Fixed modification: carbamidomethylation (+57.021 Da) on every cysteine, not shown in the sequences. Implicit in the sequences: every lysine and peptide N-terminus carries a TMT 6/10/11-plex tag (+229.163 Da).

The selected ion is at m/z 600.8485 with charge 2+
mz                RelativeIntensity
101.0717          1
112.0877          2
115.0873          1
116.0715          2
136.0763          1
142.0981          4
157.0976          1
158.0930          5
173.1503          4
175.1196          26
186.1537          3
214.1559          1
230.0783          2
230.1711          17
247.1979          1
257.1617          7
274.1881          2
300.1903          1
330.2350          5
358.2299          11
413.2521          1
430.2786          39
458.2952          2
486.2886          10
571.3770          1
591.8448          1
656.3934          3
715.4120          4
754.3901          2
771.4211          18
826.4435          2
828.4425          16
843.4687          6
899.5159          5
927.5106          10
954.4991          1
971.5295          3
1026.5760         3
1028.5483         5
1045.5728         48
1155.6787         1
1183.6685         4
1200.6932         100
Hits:
#1 QQLGDGVVR (confidence 0.99)
Mods: only the fixed ones
Formula: C48[13C]4H90N15[15N]O16
Error: -0.1 ppm
Intensity explained: 79%
Bond coverage: 7 of 8
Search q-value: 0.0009
Protein match: ATP synthase subunit beta (atpD, Q0K5M7)
Taxon: Cupriavidus necator
Measured neutral mass: 1199.682 Da
Termini: one end was not made by the enzyme
Fragment annotation: y1 at 175.1196; y2 at 274.1881; y4 at 430.2786; y7 at 715.4120; y8 at 843.4687; b1 at 358.2299; b2 at 486.2886; b4 at 656.3934; b5 at 771.4211; b6 at 828.4425; b7 at 927.5106; b8 at 1026.5760; y1-17 at 158.0930; y2-17 at 257.1617; y4-17 at 413.2521; y8-17 at 826.4435; b5-17 at 754.3901; a1 at 330.2350; a2 at 458.2952; a3 at 571.3770; a7 at 899.5159; parent-18^2+ at 591.8448; parent at 1200.6932; internal GV at 157.0976; internal GDG at 230.0783; imm Q at 101.0717; imm R-17 at 112.0877; tag ion at 230.1711

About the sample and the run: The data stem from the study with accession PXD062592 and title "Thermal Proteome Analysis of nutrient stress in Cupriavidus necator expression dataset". Sample species: Cupriavidus necator H16. The sample: strain: H16; material: cells. Proteolysis: trypsin. Which instrument? Q Exactive. Note that fragments of known charge are reported as if singly charged.